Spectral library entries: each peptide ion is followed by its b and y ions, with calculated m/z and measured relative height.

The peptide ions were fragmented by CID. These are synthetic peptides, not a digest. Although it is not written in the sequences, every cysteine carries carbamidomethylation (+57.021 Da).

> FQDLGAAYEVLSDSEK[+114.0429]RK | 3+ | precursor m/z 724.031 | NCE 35
276.134   5 "b2"
381.217   1 "y5++"
391.161   6 "b3"
504.245   2 "b4"
632.304   1 "b6"
703.341   2 "b7"
734.376   2 "y11++"
761.426   2 "y5"
769.894   7 "y12++"
805.413   6 "y13++"
833.923   41 "y14++"
890.465   18 "y15++"
947.979   100 "y16++"
1012.008   2 "y17++"

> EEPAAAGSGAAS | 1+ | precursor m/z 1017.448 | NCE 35
498.219   1 "b5"
520.236   15 "y7"
569.257   4 "b6"
591.273   9 "y8"
626.278   5 "b7"
713.310   12 "b8"
759.363   78 "y10"
770.332   8 "b9"
841.369   63 "b10"
888.406   2 "y11"
912.406   100 "b11"

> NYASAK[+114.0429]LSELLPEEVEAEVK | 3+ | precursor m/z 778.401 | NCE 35
246.181   1 "y2"
278.114   3 "b2"
349.151   4 "b3"
375.224   1 "y3"
431.725   1 "b7++"
436.183   2 "b4"
446.261   4 "y4"
507.220   3 "b5"
515.259   38 "y9++"
539.762   2 "b9++"
571.801   5 "y10++"
575.304   4 "y5"
596.304   7 "b10++"
628.343   2 "y11++"
652.846   12 "b11++"
674.372   4 "y6"
692.864   2 "y12++"
736.380   3 "y13++"
749.358   5 "b6"
803.415   4 "y7"
862.442   4 "b7"
879.949   2 "b15++"
913.991   2 "y15++"
932.457   3 "y8"
944.470   1 "b16++"
949.474   6 "b8"
979.989   4 "b17++"
993.026   11 "y17++"
1028.544   7 "y18++"
1029.510   100 "y9"
1044.510   4 "b18++"
1078.516   2 "b9"
1094.044   1 "b19++"
1142.594   3 "y10"
1191.600   6 "b10"
1304.684   12 "b11"

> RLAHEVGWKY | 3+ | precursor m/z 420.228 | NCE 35
135.600   11 "b2++"
182.081   23 "y1"
239.648   38 "b4++"
248.631   1 "y3++"
270.192   2 "b2"
277.142   3 "y4++"
304.169   100 "b5++"
310.176   14 "y2"
326.676   3 "y5++"
341.230   22 "b3"
353.703   41 "b6++"
382.214   27 "b7++"
391.198   2 "y6++"
459.727   1 "y7++"
475.254   29 "b8++"
478.288   55 "b4"
496.255   5 "y3"
539.301   23 "b9++"
551.788   1 "y9++"
553.277   44 "y4"
607.331   14 "b5"
652.345   26 "y5"
706.399   7 "b6"
763.421   13 "b7"
781.388   7 "y6"
949.500   12 "b8"